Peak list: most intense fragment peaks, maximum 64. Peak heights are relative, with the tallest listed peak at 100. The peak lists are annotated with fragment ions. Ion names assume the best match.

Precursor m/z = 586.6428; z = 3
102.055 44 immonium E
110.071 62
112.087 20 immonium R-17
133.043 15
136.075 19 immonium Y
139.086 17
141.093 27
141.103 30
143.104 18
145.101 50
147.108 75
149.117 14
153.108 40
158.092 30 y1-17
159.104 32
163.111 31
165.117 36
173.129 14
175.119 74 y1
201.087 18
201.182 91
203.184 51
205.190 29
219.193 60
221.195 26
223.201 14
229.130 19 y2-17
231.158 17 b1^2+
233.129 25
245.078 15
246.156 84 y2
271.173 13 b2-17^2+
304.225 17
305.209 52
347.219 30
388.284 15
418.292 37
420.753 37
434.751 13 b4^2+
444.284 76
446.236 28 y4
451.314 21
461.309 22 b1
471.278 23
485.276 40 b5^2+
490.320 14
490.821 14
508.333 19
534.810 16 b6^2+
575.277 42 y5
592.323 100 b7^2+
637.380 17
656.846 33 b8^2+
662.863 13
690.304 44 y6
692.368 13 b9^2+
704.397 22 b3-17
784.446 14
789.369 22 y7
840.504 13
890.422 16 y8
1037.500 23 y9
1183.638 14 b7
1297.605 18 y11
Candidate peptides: {"[iTRAQ8plex]-RPYFTVDEAEAR": "99%"}
Elemental formula: C71[13C]7H120N21[15N]O24
Monoisotopic mass: 1756.9051 Da
Precursor mass error: +0.8 ppm
Bonds covered: 10 of 11
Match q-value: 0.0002
Observed mass: 1756.907 Da

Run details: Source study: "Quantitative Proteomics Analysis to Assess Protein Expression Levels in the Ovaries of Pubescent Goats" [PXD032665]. Organism: Capra hircus. The sample: strain: Anhui white goat; material: ovary; itraq mix: prepubertal and pubertal ovaries. Digested with trypsin. The instrument was Q Exactive HF.